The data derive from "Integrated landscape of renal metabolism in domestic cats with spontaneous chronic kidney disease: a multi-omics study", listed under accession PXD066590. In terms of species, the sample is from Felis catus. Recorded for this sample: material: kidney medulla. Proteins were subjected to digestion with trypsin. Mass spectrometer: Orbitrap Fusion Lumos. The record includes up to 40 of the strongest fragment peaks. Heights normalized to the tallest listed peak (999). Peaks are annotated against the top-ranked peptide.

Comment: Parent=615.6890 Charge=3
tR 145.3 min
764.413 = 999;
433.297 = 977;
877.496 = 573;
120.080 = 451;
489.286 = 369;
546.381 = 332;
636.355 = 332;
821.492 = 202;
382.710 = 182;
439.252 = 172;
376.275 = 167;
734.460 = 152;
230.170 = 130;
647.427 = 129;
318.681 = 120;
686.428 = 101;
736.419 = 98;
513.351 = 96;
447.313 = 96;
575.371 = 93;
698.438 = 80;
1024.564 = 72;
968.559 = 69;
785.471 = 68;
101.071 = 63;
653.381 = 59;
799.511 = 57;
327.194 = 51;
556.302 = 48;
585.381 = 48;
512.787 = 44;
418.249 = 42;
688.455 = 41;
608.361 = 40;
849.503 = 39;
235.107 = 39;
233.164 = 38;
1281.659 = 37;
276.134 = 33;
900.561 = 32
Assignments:
mz,ion
376.275,y1 +K[+229.1629]
433.297,y2 +G
546.381,y3 +L
647.427,y4 +T
734.460,y5 +S
821.492,y6 +S
968.559,y7 +F
418.249,b2 +[+229.1629]-ST
489.286,b3 +A
636.355,b4 +F
764.413,b5 +Q
877.496,b6 +L
1024.564,b7 +F
1281.659,b10-H2O
608.361,a4
736.419,a5
849.503,a6
235.107,int(FS)
276.134,int(FQ)
101.071,imm Q
120.080,imm F
230.170,whole tag
Match: [+229.1629]-STAFQLFSSTLGK[+229.1629], probability 0.99
Modifications: a TMT 6/10/11-plex tag on the N-terminus and a TMT 6/10/11-plex tag on K13
Chemical formula: C79[13C]8H139N17[15N]2O24
Precursor mass error: +0.1 ppm
Bond coverage: 11 of 12
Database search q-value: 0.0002
Protein's organism: Felis catus
Measured neutral mass: 1844.045 Da
Residues the ladder does not order: S1-T2